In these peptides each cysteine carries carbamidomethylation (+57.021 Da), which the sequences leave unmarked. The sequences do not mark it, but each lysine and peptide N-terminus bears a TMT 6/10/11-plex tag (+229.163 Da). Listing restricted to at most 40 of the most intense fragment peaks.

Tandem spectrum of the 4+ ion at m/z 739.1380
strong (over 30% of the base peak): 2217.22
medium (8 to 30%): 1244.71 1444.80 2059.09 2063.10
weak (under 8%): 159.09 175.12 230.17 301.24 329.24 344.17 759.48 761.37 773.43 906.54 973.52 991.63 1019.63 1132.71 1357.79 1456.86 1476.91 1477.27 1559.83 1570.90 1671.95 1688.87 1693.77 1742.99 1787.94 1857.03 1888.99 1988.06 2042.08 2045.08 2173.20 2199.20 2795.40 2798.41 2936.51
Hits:
  KGDFLLQNEESSVQYCQAK and a sodium ion in place of a proton (+21.982 Da), position not fixed by the fragments - low
Measured neutral mass: 2952.523 Da
What each peak is: 230.17 [whole tag]; 759.48 [b3+]; 906.54 [b4+]; 991.63 [a5+]; 1019.63 [b5+]; 1132.71 [b6+]; 1357.79 [b8-NH3+]; 1477.27 [precursor++]; 1693.77 [y12+]

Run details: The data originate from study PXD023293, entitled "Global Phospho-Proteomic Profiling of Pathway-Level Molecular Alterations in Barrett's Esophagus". Organism(s): Homo sapiens. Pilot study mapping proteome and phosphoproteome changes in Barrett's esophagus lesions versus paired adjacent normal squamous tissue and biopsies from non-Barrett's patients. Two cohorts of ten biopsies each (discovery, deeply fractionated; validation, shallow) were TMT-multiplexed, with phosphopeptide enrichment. Experimental condition: material: esophageal biopsy; multiplexed: Barrett's esophagus, paired adjacent normal and non-Barrett's control biopsies. The digest was prepared with trypsin. Source instrument: Q Exactive HF-X. Processing: isotope clusters collapsed and converted to charge 1; other peaks left as measured.